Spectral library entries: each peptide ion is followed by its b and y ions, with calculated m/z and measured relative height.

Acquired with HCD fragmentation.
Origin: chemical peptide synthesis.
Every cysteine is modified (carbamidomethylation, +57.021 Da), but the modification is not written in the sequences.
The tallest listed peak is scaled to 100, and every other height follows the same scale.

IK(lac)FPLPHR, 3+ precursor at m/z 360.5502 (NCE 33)
156.593 (5.4%) "y2^2+"
175.119 (98.8%) "y1"
312.178 (16.8%) "y2"
314.207 (80.4%) "b2"
409.231 (100.0%) "y3"
461.276 (47.4%) "b3"
522.315 (9.6%) "y4"
619.367 (29.6%) "y5"

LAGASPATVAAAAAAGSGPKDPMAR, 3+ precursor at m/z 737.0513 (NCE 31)
175.119 (69.8%) "y1"
185.128 (45.4%) "b2"
242.150 (100.0%) "b3"
246.156 (7.8%) "y2"
313.187 (27.3%) "b4"
359.189 (30.7%) "y6^2+"
377.197 (19.4%) "y3"
400.219 (19.6%) "b5"
474.249 (71.4%) "y4"
479.742 (15.0%) "y9^2+"
497.272 (3.9%) "b6"
508.253 (1.2%) "y10^2+"
579.290 (3.1%) "y12^2+"
589.276 (18.4%) "y5"
614.809 (12.5%) "y13^2+"
669.357 (8.8%) "b8"
685.846 (35.4%) "y15^2+"
721.364 (43.1%) "y16^2+"
770.899 (23.9%) "y17^2+"
814.424 (5.8%) "y7"
821.422 (21.5%) "y18^2+"
856.941 (1.8%) "y19^2+"
868.452 (0.7%) "b21^2+"
905.467 (50.6%) "y20^2+"
948.983 (26.4%) "y21^2+"
982.499 (1.9%) "b23^2+"
984.502 (11.3%) "y22^2+"
1013.013 (23.6%) "y23^2+"
1015.499 (8.0%) "y10"
1086.536 (18.7%) "y11"
1157.573 (22.0%) "y12"
1228.610 (13.1%) "y13"
1299.647 (6.0%) "y14"
1338.701 (4.4%) "b17"
1370.685 (23.8%) "y15"
1441.722 (5.4%) "y16"

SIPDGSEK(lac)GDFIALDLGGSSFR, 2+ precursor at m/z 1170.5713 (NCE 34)
175.119 (31.2%) "y1"
201.123 (15.4%) "b2"
322.187 (5.1%) "y2"
409.219 (9.2%) "y3"
470.225 (4.2%) "b5"
496.251 (6.0%) "y4"
553.273 (10.2%) "y5"
610.294 (36.8%) "y6"
686.299 (22.1%) "b7"
723.378 (90.6%) "y7"
838.405 (51.4%) "y8"
951.489 (46.0%) "y9"
1022.527 (100.0%) "y10"
1070.513 (13.2%) "y20^2+"
1135.611 (41.0%) "y11"
1282.679 (40.0%) "y12"
1397.706 (18.6%) "y13"
1454.727 (81.1%) "y14"
1654.844 (21.3%) "y15"
1783.886 (8.4%) "y16"

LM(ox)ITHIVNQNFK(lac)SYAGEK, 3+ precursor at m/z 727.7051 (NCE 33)
147.113 (23.5%) "y1"
261.127 (29.9%) "b2"
276.155 (4.1%) "y2"
306.662 (8.1%) "b5^2+"
333.177 (25.5%) "y3"
363.204 (8.3%) "b6^2+"
374.211 (2.8%) "b3"
404.214 (33.3%) "y4"
412.739 (4.7%) "b7^2+"
427.716 (6.6%) "y7^2+"
469.760 (9.2%) "b8^2+"
475.258 (6.1%) "b4"
501.251 (6.2%) "y8^2+"
533.789 (7.9%) "b9^2+"
567.277 (23.8%) "y5"
590.811 (7.4%) "b10^2+"
612.317 (39.8%) "b5"
654.309 (100.0%) "y6"
725.401 (29.2%) "b6"
807.919 (3.4%) "b13^2+"
824.470 (25.3%) "b7"
854.425 (72.4%) "y7"
938.513 (18.8%) "b8"
1001.494 (42.7%) "y8"
1034.512 (3.1%) "y17^2+"
1066.571 (8.9%) "b9"
1115.537 (28.5%) "y9"
1180.614 (10.6%) "b10"
1327.683 (8.2%) "b11"
1357.638 (6.6%) "y11"
1456.707 (6.4%) "y12"

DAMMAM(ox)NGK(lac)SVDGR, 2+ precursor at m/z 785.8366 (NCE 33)
175.119 (14.8%) "y1"
187.071 (43.1%) "b2"
232.140 (85.1%) "y2"
318.112 (100.0%) "b3"
347.167 (47.1%) "y3"
446.236 (16.0%) "y4"
449.152 (12.7%) "b4"
520.189 (10.9%) "b5"
526.245 (4.1%) "y9^2+"
533.268 (65.1%) "y5"
561.764 (4.1%) "y10^2+"
627.284 (4.0%) "y11^2+"
667.225 (3.1%) "b6"
733.384 (19.9%) "y6"
790.405 (58.4%) "y7"
838.289 (3.2%) "b8"
904.448 (81.8%) "y8"
1051.484 (48.3%) "y9"
1122.521 (66.4%) "y10"
1253.561 (28.3%) "y11"